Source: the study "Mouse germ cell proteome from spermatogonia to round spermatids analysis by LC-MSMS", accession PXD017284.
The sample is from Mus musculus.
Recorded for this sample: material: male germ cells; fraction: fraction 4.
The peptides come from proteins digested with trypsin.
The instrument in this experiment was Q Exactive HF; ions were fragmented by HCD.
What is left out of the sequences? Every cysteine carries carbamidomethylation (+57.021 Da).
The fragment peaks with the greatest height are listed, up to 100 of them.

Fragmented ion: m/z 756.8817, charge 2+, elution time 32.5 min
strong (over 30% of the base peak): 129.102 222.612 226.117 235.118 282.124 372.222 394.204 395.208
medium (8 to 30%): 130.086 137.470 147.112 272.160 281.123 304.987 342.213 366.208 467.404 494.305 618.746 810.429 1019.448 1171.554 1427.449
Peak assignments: y1 (147.112), y4 (494.305), y7 (810.429), y10 (1171.554), b3 (342.213), b9 (1019.448), y1-18 (129.102), y1-17 (130.086), b2-17 (226.117)
Interpretation: KNVTEMAMNPHIK [probable]
Chemical formula: C64H109N19O19S2
Calculated mass: 1511.7589 Da
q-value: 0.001
Source protein: ATP-dependent RNA helicase DDX50 (Ddx50, Q99MJ9)
Order not shown by the fragments: K1-V3, T4-M6, A7-N9, P10-I12